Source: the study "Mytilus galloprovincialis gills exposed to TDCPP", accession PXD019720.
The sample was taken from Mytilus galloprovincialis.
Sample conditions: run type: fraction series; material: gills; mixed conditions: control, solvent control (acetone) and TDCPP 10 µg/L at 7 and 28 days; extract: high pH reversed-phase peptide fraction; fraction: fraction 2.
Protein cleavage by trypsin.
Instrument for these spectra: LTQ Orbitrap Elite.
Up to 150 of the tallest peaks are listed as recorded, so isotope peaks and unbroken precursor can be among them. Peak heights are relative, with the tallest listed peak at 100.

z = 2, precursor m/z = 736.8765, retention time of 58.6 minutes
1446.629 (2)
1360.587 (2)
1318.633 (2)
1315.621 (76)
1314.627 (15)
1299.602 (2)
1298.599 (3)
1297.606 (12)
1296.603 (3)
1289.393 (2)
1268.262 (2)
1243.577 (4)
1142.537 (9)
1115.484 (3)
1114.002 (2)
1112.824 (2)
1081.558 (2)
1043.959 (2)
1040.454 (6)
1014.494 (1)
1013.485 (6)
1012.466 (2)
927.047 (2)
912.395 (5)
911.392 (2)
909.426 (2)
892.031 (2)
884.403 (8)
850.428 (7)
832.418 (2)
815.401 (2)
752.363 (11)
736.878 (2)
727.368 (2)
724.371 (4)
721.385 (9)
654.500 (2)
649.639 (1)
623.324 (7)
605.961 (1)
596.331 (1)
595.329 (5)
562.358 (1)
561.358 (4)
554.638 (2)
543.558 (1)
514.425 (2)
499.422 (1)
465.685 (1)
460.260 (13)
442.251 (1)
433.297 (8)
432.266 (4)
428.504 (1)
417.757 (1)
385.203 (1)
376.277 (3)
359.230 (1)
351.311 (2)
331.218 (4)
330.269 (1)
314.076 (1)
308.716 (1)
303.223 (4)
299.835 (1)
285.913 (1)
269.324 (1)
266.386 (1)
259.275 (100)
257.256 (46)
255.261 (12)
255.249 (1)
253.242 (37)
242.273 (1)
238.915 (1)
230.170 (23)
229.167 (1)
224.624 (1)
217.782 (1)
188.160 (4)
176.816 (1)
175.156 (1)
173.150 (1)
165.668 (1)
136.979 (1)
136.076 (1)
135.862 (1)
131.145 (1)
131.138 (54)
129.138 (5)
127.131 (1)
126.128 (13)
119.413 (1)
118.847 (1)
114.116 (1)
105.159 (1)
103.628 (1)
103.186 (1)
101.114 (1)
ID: [+229.1629]-TEYEC[+57.0215]QGK[+229.1629]
Probability correct: 0.99
Formula: C57[13C]8H103N13[15N]2O21S; Monoisotopic mass: 1471.7383 Da; Error: +0.1 ppm; Share of listed intensity explained: 36%; Backbone bonds with an ion: 7 of 7; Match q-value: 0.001; Protein's organism: Mytilus galloprovincialis
Identified fragments:
126.13 → reporter ion
127.13 → reporter ion
129.14 → reporter ion
131.14 → reporter ion
131.15 → reporter ion
136.08 → immonium Y
230.17 → whole tag
303.22 → a1
331.22 → b1
376.28 → y1
432.27 → a2
433.30 → y2
442.25 → b2-H2O
460.26 → b2
561.36 → y3
562.36 → y3 iso1
595.33 → a3
596.33 → a3 iso1
623.32 → b3
721.39 → y4
724.37 → a4
736.88 → p++
752.36 → b4
832.42 → y5-H2O
850.43 → y5
884.40 → a5
912.40 → b5
1012.47 → a6
1013.49 → y6
1014.49 → y6 iso1
1040.45 → b6
1142.54 → y7